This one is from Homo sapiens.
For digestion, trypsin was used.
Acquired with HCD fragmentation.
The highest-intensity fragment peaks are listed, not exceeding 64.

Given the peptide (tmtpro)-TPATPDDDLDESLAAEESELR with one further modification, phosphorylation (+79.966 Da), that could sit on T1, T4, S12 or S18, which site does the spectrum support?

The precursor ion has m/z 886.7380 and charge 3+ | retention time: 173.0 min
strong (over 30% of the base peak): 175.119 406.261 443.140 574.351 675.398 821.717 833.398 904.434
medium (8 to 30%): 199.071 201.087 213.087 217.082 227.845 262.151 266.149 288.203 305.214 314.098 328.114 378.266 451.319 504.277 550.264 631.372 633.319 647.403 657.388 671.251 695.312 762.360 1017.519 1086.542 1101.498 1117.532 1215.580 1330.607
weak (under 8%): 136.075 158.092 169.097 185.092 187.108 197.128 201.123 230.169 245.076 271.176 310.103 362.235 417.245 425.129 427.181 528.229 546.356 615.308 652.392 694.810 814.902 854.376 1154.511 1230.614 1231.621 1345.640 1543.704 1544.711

Modified at S12: (tmtpro)-TPATPDDDLDES(ph)LAAEESELR. The assignment to S12 agrees with y6 at 762.360, y7 at 833.398 and y8 at 904.434, while the assignment to S18 does not. Agreement with b4 at 675.398, b8 at 1117.532 and b10 at 1345.640 is found for S12 but not for T4. Judged by b1 at 406.261, b3 at 574.351 and b4 at 675.398, the fit is to S12 and not to T1.

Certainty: firm, 99%
Explained peaks: 175.12 is y1 | 288.20 is y2 | 417.25 is y3 | 504.28 is y4 | 633.32 is y5 | 762.36 is y6 | 833.40 is y7 | 904.43 is y8 | 1017.52 is y9 | 406.26 is b1 | 574.35 is b3 | 675.40 is b4 | 1117.53 is b8 | 1230.61 is b9 | 1345.64 is b10 | 158.09 is y1-NH3 | 271.18 is y2-NH3 | 615.31 is y5-H2O | 1086.54 is y10-H3PO4 | 1215.58 is y11-H3PO4 | 1330.61 is y12-H3PO4 | 657.39 is b4-H2O | 1543.70 is b12-H3PO4 | 378.27 is a1 | 546.36 is a3 | 647.40 is a4 | 169.10 is internal PA | 185.09 is internal PD-CO | 199.07 is internal ES-H2O | 201.09 is internal AE | 213.09 is internal PD | 217.08 is internal ES | 245.08 is internal DE | 328.11 is internal PDD | 443.14 is internal PDDD | 671.25 is internal PDDDLD | 305.21 is whole tag | 1231.62 is b9 isotope | 1544.71 is b12-H3PO4 isotope